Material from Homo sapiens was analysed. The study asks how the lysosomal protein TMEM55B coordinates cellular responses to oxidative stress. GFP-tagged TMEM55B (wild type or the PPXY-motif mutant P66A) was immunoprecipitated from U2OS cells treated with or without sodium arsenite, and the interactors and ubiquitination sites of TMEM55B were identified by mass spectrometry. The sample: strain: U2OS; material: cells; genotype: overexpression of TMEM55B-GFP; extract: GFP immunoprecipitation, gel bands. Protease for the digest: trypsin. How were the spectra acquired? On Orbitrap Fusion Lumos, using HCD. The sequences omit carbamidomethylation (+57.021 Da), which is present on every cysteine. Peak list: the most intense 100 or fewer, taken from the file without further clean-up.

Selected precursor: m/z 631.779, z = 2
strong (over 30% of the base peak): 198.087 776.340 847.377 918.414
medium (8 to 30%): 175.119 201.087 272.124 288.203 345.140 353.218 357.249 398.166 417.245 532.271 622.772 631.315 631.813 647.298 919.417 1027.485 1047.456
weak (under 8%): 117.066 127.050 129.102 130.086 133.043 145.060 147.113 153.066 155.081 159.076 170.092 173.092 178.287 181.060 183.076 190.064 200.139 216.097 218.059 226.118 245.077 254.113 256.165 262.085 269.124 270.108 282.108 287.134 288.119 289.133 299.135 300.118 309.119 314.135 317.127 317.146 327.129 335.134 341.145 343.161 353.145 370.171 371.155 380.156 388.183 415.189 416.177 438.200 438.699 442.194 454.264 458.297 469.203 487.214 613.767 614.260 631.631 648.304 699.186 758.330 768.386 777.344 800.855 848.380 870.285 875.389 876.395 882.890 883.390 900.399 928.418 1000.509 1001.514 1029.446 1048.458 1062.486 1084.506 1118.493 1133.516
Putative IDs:
1. GSAEAAEDDEIR (very strong, 99%)
Formula: C49H79N15O24
Share of listed intensity explained: 75%
Cleavages seen: 10 of 11
Protein: Protocadherin-16 (DCHS1, Q96JQ0)
Protein positions: 3034-3045
Precursor neutral mass: 1261.543 Da
Stretches of unproven order: G1-S2
Fragment annotation: 175.12: y1, 288.20: y2, 417.25: y3, 532.27: y4, 647.30: y5, 776.34: y6, 847.38: y7, 918.41: y8, 1047.46: y9, 1118.49: y10, 145.06: b2, 216.10: b3, 345.14: b4, 416.18: b5, 487.21: b6, 758.33: y6-H2O, 380.16: y6-NH3^2, 415.19: y7-H2O^2, 900.40: y8-H2O, 1029.45: y9-H2O, 127.05: b2-H2O, 198.09: b3-H2O, 327.13: b4-H2O, 398.17: b5-H2O, 469.20: b6-H2O, 117.07: a2, 317.15: a4, 388.18: a5, 622.77: precursor-H2O^2, 159.08: int SA, 173.09: int AE-CO, 183.08: int AE-H2O, 201.09: int AE, 245.08: int ED, 254.11: int AEA-H2O, 270.11: int SAE-H2O, 272.12: int AEA, 288.12: int SAE, 343.16: int AEAA, 648.30: y5 M+1, 777.34: y6 M+1, 848.38: y7 M+1, 919.42: y8 M+1, 1048.46: y9 M+1